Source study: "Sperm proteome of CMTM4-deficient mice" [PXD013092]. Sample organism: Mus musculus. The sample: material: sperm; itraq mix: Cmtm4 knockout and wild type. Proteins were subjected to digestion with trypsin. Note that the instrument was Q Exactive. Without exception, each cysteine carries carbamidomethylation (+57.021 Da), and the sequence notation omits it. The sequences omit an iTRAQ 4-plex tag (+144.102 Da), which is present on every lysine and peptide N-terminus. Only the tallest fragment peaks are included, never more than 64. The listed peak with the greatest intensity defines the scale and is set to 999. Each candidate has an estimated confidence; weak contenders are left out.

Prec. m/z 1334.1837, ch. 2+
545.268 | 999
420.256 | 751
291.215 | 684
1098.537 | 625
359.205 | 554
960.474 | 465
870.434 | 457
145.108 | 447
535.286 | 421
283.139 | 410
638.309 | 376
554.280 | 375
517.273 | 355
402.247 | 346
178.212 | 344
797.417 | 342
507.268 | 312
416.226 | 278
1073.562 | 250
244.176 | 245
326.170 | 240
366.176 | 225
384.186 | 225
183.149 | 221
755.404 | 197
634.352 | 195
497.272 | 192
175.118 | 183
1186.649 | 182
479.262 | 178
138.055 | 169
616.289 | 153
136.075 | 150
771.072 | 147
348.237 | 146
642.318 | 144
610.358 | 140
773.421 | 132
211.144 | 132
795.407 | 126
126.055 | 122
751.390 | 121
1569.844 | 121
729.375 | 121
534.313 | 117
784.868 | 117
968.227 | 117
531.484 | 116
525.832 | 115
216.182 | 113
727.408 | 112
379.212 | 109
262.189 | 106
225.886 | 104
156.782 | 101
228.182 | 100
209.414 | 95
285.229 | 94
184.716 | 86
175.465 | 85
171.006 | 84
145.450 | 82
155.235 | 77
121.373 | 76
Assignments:
- y1, 291.215
- y2, 420.256
- y3, 535.286
- y4, 634.352
- y5, 797.417
- y6, 960.474
- y7, 1073.562
- y8, 1186.649
- y12, 1569.844
- b1, 244.176
- b2, 359.205
- b3, 416.226
- b4, 545.268
- b5, 642.318
- b6, 755.404
- b7, 870.434
- b9, 1098.537
- y2-H2O, 402.247
- y3-H2O, 517.273
- a1, 216.182
- a6, 727.408
- internal PL-CO, 183.149
- internal PL, 211.144
- internal PGQ, 283.139
- internal PLD, 326.170
- internal PGQT, 384.186
- internal PGQTL, 497.272
- internal PLDLD, 554.280
- internal PGQTLI, 610.358
- immonium Y, 136.075
- cleaved tag, 145.108
ID: VN[Deamidated]GEPLDLDPGQTLIYYVDEK 0.99
Elemental formula: C115[13C]6H187N25[15N]2O40 | Theoretical neutral mass: 2666.3571 Da | Backbone bonds with an ion: 16 of 20 | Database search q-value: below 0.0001 | Measured neutral mass: 2666.353 Da